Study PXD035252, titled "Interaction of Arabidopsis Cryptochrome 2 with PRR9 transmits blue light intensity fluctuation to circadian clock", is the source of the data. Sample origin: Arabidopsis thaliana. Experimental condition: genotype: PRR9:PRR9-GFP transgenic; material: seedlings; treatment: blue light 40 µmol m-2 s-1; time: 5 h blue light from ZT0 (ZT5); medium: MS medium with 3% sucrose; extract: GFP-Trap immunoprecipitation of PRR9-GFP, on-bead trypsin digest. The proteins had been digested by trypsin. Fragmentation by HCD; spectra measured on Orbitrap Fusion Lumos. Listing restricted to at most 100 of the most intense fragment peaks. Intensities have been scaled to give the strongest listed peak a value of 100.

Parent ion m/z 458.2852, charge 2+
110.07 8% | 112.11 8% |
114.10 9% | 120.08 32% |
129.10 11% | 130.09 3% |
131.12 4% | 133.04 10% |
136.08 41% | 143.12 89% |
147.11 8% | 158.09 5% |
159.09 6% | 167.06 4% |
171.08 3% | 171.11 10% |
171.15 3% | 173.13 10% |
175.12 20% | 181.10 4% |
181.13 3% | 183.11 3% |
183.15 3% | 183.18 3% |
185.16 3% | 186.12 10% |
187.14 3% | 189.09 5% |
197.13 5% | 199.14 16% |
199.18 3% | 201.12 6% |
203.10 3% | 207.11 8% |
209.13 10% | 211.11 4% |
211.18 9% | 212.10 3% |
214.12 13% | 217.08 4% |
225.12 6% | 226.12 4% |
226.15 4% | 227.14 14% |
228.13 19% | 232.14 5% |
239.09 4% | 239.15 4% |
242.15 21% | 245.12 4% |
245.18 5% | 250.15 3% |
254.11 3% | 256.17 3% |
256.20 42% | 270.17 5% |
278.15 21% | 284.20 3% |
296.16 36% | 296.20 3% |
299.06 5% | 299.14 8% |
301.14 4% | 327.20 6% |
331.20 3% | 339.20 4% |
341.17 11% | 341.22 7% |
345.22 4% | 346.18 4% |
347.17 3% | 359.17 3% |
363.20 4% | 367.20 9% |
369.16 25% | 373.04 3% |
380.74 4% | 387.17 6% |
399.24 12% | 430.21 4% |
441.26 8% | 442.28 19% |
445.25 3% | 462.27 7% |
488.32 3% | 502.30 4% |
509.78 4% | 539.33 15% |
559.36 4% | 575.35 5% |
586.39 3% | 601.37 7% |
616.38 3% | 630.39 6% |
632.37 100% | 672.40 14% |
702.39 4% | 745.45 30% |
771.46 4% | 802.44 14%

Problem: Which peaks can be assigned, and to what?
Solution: 175.12 -> y1 | 363.20 -> y3 | 462.27 -> y4 | 575.35 -> y5 | 632.37 -> y6 | 745.45 -> y7 | 171.11 -> b1 | 284.20 -> b2 | 341.22 -> b3 | 158.09 -> y1-NH3 | 245.12 -> y2-NH3 | 143.12 -> a1 | 256.20 -> a2

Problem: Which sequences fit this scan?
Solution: [+57.0215]-LIGLVTSR - 0.90